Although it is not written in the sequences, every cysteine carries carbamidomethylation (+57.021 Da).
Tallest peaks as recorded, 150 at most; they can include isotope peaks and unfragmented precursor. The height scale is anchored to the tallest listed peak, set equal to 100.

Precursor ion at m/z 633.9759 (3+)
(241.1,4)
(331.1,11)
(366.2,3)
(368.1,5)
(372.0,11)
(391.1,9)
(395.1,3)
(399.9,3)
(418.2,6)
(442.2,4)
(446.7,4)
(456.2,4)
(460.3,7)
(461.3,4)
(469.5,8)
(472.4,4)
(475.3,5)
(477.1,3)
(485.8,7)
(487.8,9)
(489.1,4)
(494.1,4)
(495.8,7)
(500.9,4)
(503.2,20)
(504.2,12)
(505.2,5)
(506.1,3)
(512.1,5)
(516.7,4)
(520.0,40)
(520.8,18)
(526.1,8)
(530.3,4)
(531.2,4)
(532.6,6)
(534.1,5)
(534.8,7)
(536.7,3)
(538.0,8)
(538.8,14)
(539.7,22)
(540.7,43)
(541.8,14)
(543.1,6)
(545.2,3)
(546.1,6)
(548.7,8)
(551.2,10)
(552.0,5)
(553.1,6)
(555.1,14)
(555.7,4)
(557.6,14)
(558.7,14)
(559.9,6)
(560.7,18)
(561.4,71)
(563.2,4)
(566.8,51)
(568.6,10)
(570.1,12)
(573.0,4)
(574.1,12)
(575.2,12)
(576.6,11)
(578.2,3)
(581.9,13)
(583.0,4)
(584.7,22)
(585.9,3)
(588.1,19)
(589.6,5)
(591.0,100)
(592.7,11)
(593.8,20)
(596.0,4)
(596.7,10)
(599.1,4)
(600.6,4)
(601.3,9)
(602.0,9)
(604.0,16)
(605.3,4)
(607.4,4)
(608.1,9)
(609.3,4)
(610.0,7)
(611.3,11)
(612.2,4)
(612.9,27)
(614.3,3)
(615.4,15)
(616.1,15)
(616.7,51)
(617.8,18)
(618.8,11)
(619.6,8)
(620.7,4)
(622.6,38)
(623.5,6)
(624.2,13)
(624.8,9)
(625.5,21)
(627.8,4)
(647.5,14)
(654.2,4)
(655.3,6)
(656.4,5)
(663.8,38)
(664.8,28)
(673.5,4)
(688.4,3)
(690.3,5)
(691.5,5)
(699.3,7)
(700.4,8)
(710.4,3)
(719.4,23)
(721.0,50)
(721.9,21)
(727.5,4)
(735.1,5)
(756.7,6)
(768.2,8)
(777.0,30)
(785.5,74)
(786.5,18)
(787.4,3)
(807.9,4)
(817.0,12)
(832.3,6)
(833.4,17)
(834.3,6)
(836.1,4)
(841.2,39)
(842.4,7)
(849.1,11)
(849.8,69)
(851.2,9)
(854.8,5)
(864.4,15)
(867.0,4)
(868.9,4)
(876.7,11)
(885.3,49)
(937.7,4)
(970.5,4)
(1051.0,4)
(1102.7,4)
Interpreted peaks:
503.2 → y4+
719.4 → y6+ +SE
833.4 → y7+ +N
970.5 → y8+ +H
551.2 → y9++ +M
663.8 → y11++ +PK
721.0 → y12++ +N
785.5 → y13++ +E
849.8 → y14++ +Q
566.8 → y14+++
885.3 → y15++ +A
331.1 → b3+ +MAQ
460.3 → b4+ +E
574.1 → b5+ +N
615.4 → y10++ or y5-NH3+
834.3 → y7+ 13C
Ranked matches:
1. MAQENPKMHNSEISKR: almost certain
Modified residues: none
Formula: C77H130N26O26S2
Monoisotopic mass: 1898.9091 Da
Share of listed intensity explained: 24%
Order not fixed by the main ion series: P6-K7, S11-E12, I13-R16

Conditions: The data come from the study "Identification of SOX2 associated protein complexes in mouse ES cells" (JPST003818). The sample was obtained from Mus musculus. Conditions of this sample: strain: E14 embryonic stem cells; material: whole-cell extract; genotype: stable expression of Flag-HA-tagged SOX2; treatment: pull-down bait: Flag-HA-SOX2; extract: tandem affinity purification (anti-Flag M2, anti-HA), SDS-PAGE gel band. Protease: trypsin. Mass spectrometer used: LTQ Orbitrap Velos Pro. Fragment masses are of low resolution, good to about 0.5 m/z.